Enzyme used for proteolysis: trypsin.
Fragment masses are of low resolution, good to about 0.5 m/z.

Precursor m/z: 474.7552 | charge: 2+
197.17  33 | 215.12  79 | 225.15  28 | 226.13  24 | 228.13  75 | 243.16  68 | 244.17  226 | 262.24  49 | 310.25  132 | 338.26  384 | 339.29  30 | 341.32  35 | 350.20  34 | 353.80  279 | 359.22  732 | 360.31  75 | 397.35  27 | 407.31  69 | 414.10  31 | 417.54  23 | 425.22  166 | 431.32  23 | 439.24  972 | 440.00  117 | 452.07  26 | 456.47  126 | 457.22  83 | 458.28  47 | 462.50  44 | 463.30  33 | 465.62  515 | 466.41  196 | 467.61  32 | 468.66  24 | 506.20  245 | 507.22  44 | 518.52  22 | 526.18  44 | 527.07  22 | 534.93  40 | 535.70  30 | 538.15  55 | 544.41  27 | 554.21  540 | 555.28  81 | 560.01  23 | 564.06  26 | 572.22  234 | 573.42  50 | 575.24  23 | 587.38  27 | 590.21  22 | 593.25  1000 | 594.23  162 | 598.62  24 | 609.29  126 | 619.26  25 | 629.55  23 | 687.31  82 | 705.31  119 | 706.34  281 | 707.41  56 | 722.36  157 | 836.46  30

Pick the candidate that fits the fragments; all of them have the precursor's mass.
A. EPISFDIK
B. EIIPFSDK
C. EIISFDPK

C, that is, EIISFDPK.

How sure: confident, 99%
Identified fragments: 244.17 is y2, 359.22 is y3, 506.20 is y4, 593.25 is y5, 706.34 is y6, 353.80 is y6++, 243.16 is b2, 590.21 is b5, 705.31 is b6, 575.24 is y5-H2O, 225.15 is b2-H2O, 338.26 is b3-H2O, 425.22 is b4-H2O, 572.22 is b5-H2O, 687.31 is b6-H2O, 215.12 is a2, 465.62 is precursor-H2O++, 360.31 is y3 isotope, 507.22 is y4 isotope, 594.23 is y5 isotope, 707.41 is y6 isotope